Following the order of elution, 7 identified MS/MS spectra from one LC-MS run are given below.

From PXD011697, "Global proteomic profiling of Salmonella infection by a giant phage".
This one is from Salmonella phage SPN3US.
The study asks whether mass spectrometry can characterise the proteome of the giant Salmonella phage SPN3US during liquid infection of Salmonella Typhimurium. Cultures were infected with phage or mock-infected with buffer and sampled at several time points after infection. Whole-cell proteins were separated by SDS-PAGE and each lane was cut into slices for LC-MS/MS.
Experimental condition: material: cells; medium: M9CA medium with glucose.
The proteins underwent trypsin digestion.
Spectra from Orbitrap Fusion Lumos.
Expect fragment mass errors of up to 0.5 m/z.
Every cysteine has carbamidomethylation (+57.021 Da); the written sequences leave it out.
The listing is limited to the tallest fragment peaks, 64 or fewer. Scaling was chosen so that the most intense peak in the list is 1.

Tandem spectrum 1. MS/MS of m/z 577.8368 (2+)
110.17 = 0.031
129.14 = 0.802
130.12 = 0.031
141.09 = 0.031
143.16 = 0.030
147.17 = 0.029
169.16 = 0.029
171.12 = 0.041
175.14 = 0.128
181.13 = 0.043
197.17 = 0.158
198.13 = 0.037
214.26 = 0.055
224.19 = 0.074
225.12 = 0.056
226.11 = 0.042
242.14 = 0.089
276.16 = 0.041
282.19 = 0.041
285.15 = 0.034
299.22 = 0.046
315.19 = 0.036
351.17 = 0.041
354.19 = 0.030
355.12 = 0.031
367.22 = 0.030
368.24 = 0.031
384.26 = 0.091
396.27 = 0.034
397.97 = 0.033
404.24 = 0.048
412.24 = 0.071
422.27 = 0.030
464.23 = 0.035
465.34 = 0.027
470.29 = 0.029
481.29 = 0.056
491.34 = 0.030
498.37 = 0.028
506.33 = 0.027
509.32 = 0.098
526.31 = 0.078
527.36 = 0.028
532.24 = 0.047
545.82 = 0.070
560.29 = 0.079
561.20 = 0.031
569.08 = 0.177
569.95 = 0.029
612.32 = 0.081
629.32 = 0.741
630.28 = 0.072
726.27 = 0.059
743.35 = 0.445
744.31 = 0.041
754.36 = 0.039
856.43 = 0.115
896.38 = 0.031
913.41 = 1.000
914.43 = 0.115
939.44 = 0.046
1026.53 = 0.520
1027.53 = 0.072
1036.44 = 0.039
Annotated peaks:
| m/z | ion |
|---|---|
| 175.14 | y1 |
| 276.16 | y2 |
| 404.24 | y3 |
| 532.24 | y4 |
| 629.32 | y5 |
| 315.19 | y5++ |
| 743.35 | y6 |
| 856.43 | y7 |
| 913.41 | y8 |
| 1026.53 | y9 |
| 242.14 | b2 |
| 299.22 | b3 |
| 412.24 | b4 |
| 526.31 | b5 |
| 612.32 | y5-NH3 |
| 896.38 | y8-NH3 |
| 224.19 | b2-H2O |
| 282.19 | b3-NH3 |
| 509.32 | b5-NH3 |
| 214.26 | a2 |
| 384.26 | a4 |
| 569.08 | p-H2O++ |
| 527.36 | b5 isotope |
| 630.28 | y5 isotope |
| 744.31 | y6 isotope |
| 914.43 | y8 isotope |
| 1027.53 | y9 isotope |
Peptide: KLGLNPQQTR (99%)
Intensity explained: 66%
Measured neutral mass: 1153.659 Da

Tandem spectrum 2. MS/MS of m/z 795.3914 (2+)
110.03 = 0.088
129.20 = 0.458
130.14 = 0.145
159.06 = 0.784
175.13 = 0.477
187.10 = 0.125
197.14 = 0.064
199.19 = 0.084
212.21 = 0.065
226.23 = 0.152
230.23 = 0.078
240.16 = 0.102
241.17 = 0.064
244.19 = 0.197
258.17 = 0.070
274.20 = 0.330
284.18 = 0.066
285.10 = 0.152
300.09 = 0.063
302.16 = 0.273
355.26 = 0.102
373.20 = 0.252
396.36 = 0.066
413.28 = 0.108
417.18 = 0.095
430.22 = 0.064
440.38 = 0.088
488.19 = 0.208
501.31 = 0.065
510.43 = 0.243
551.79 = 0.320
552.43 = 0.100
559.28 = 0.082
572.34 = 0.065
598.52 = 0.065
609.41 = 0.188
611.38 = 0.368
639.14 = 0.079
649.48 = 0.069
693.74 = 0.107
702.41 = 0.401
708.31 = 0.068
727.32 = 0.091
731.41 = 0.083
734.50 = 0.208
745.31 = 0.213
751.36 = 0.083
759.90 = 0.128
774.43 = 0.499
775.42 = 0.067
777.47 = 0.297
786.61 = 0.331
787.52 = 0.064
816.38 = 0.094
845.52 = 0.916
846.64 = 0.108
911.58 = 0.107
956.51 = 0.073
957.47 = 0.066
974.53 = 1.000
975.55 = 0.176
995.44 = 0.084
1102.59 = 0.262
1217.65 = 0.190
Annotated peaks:
| m/z | ion |
|---|---|
| 175.13 | y1 |
| 274.20 | y2 |
| 510.43 | y4 |
| 611.38 | y5 |
| 774.43 | y6 |
| 845.52 | y7 |
| 974.53 | y8 |
| 1102.59 | y9 |
| 551.79 | y9++ |
| 1217.65 | y10 |
| 702.41 | y11++ |
| 759.90 | y12++ |
| 187.10 | b2 |
| 488.19 | b4 |
| 745.31 | b6 |
| 816.38 | b7 |
| 708.31 | b12++ |
| 355.26 | y3-H2O |
| 956.51 | y8-H2O |
| 727.32 | b6-H2O |
| 373.20 | b3 or y3 |
| 609.41 | y10++ or b10++ |
| 786.61 | p-H2O++ |
| 110.03 | imm(H) |
| 775.42 | y6 isotope |
| 846.64 | y7 isotope |
| 975.55 | y8 isotope |
Peptide: ADWDKEAYTHVVR (99%)
Intensity explained: 60%
Measured neutral mass: 1588.768 Da

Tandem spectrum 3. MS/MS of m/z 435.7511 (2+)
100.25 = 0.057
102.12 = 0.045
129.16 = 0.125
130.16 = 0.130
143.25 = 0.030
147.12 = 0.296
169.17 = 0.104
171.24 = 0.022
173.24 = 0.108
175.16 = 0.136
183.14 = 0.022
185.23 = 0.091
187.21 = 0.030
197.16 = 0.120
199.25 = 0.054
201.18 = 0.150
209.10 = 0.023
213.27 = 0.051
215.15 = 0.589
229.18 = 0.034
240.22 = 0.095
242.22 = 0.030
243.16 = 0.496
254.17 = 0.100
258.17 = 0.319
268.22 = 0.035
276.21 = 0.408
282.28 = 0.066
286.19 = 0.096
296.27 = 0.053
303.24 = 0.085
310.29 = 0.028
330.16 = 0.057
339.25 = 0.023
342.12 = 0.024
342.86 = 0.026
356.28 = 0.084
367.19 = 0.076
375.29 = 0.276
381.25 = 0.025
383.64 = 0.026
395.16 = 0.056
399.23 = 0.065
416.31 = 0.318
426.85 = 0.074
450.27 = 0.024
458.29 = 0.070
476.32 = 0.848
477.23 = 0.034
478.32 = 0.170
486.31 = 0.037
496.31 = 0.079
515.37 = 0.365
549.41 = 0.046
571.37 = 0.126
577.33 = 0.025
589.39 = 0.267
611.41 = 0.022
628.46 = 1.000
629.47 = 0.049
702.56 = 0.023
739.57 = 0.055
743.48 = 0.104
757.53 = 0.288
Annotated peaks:
| m/z | ion |
|---|---|
| 147.12 | y1 |
| 276.21 | y2 |
| 375.29 | y3 |
| 476.32 | y4 |
| 589.39 | y5 |
| 702.56 | y6 |
| 169.17 | b2 |
| 282.28 | b3 |
| 496.31 | b5 |
| 129.16 | y1-H2O |
| 130.16 | y1-NH3 |
| 258.17 | y2-H2O |
| 458.29 | y4-H2O |
| 571.37 | y5-H2O |
| 286.19 | y5-H2O++ |
| 478.32 | b5-H2O |
| 577.33 | b6-H2O |
| 254.17 | a3 |
| 477.23 | y4 isotope |
Peptide: (pyro)-QGLLTVEK (99%)
Intensity explained: 41%
Measured neutral mass: 869.488 Da

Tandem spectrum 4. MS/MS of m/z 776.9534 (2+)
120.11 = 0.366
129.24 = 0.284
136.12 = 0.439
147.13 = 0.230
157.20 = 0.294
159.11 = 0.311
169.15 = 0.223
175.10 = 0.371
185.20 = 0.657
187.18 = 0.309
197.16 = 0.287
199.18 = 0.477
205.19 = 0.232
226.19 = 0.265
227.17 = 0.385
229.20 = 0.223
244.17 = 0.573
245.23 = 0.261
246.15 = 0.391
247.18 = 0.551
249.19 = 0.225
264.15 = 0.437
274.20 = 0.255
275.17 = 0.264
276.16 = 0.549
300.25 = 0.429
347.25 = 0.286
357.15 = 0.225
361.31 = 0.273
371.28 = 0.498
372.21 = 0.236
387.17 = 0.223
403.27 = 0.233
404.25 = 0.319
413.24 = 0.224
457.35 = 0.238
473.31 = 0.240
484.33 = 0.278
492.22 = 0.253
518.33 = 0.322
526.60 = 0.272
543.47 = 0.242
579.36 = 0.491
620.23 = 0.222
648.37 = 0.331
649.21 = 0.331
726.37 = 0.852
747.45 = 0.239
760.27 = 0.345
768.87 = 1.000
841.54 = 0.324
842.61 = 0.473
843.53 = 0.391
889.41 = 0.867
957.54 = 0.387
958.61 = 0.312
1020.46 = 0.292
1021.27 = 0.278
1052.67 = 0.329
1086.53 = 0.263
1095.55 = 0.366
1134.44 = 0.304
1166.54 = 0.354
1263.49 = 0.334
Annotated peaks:
| m/z | ion |
|---|---|
| 147.13 | y1 |
| 246.15 | y2 |
| 841.54 | y9 |
| 185.20 | b2 |
| 371.28 | b4 |
| 484.33 | b5 |
| 129.24 | y1-H2O |
| 229.20 | y2-NH3 |
| 526.60 | y11-H2O++ |
| 579.36 | b6-H2O |
| 1020.46 | b11-H2O |
| 157.20 | a2 |
Peptide: ALADLIDPATGAVVVK (90%)
Intensity explained: 19%
Measured neutral mass: 1551.892 Da

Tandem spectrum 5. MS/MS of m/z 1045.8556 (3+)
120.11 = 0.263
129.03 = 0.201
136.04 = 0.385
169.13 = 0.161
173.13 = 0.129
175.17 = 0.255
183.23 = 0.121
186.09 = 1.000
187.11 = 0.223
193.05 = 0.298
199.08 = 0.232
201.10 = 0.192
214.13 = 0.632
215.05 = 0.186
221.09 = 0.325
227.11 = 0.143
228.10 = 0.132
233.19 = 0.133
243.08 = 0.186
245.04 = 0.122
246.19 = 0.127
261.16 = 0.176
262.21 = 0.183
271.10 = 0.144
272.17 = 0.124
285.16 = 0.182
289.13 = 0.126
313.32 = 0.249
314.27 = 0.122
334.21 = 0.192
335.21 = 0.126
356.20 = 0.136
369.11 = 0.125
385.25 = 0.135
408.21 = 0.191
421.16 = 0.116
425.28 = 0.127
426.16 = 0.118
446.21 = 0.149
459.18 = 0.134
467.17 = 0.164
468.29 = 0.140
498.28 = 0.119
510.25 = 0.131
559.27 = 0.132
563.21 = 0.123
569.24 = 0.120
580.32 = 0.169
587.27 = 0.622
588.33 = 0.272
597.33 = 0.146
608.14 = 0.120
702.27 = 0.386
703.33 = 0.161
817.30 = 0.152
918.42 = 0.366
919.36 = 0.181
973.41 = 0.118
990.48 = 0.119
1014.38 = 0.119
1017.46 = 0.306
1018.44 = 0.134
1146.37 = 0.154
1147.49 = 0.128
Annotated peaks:
| m/z | ion |
|---|---|
| 175.17 | y1 |
| 289.13 | y2 |
| 459.18 | y4 |
| 587.27 | y6 |
| 702.27 | y7 |
| 817.30 | y8 |
| 918.42 | y9 |
| 1017.46 | y10 |
| 1146.37 | y11 |
| 214.13 | b2 |
| 313.32 | b3 |
| 597.33 | b6 |
| 271.10 | y2-H2O |
| 385.25 | y3-NH3 |
| 467.17 | b5-NH3 |
| 580.32 | b6-NH3 |
| 186.09 | a2 |
| 285.16 | a3 |
| 569.24 | y6-H2O or a6 |
| 588.33 | y6 isotope |
| 703.33 | y7 isotope |
| 919.36 | y9 isotope |
| 1018.44 | y10 isotope |
| 1147.49 | y11 isotope |
Peptide: NVVGNLILSAEHQGGNICIEVTDDGAGLNR (90%)
Intensity explained: 49%
Measured neutral mass: 3134.545 Da

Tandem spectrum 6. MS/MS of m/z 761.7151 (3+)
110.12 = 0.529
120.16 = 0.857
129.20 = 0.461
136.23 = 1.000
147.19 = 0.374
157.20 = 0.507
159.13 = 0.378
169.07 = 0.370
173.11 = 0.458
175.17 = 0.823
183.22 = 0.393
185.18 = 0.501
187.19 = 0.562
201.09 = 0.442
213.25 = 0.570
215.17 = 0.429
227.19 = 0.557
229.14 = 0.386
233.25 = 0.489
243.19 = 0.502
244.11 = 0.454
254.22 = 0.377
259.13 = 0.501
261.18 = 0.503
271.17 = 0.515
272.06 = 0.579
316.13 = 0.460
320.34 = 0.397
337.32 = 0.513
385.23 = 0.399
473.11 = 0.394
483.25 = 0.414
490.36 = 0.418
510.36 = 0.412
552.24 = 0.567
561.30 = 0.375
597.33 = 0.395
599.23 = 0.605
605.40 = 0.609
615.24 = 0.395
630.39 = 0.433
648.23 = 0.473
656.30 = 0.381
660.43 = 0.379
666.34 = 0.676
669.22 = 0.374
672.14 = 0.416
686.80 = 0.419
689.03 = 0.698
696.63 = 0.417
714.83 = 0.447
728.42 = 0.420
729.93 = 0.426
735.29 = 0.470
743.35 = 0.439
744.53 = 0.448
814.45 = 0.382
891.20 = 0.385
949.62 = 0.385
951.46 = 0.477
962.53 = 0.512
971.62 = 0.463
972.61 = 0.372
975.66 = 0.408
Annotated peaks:
| m/z | ion |
|---|---|
| 147.19 | y1 |
| 599.23 | y10++ |
| 615.24 | b6 |
| 110.12 | imm(H) |
| 120.16 | imm(F) |
| 159.13 | imm(W) |
Peptide: AFGPLEEVWGSSVM(ox)HPWLPK (90%)
Intensity explained: 10%
Measured neutral mass: 2282.123 Da

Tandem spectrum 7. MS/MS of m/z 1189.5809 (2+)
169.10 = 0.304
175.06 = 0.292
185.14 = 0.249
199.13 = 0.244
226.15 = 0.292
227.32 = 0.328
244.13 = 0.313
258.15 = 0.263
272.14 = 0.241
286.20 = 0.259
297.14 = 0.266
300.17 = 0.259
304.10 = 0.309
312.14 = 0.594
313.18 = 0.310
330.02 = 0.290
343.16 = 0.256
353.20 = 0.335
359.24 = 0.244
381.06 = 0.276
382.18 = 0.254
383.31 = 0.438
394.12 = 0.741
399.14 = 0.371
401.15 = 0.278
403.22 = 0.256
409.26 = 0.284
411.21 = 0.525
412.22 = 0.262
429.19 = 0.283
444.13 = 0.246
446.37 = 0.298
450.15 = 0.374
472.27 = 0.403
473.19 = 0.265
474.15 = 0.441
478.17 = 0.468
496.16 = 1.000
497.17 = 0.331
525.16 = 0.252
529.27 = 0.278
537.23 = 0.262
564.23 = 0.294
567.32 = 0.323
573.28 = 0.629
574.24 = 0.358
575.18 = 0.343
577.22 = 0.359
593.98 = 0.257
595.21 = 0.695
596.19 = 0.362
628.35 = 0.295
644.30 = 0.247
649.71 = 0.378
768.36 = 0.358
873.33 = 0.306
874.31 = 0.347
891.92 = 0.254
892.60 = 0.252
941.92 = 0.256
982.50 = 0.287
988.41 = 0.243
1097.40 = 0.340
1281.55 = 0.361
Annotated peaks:
| m/z | ion |
|---|---|
| 175.06 | y1 |
| 564.23 | y4 |
| 768.36 | y6 |
| 982.50 | y8 |
| 394.12 | b3 |
| 525.16 | b4 |
| 1097.40 | b10 |
| 1281.55 | y11 or b12 |
Peptide: TEYMVASESVALDTLGFEFLR (90%)
Intensity explained: 13%
Measured neutral mass: 2377.147 Da